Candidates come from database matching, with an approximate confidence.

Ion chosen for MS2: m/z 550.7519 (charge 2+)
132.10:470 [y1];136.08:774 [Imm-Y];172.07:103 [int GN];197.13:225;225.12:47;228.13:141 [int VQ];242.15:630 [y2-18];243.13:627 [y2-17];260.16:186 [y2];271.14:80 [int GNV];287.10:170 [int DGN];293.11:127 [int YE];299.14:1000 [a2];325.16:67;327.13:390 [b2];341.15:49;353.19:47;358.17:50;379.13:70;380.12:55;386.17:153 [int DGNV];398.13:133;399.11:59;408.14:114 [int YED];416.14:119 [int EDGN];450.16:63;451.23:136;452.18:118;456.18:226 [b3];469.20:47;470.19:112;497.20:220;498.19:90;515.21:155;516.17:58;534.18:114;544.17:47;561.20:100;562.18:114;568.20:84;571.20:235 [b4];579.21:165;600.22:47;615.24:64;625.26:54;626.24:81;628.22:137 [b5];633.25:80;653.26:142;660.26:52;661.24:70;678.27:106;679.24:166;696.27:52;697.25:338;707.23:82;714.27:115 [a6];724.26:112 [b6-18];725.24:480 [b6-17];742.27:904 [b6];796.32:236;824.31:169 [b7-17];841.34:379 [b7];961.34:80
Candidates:
  YYEDGNVQL, probability 0.99
Mods: none | Chemical formula: C49H69N11O18 | Theoretical neutral mass: 1099.4822 Da | Precursor mass error: +6.4 ppm | Intensity explained: 66% | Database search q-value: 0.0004 | Residues whose order the peaks leave open: none

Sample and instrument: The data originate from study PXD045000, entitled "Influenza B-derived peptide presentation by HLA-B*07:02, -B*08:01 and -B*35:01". In terms of species, the sample is from Homo sapiens. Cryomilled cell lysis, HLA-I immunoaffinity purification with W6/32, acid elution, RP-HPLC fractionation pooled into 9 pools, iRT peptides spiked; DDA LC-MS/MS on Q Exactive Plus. Conditions of this sample: strain: C1R.B*35:01; material: B-lymphoblastoid cells; genotype: transfected with HLA-B*35:01; treatment: uninfected; extract: HLA class I peptides immunopurified with W6/32 antibody; fraction: pool 5. The peptides under study were measured in the absence of a protease digestion step.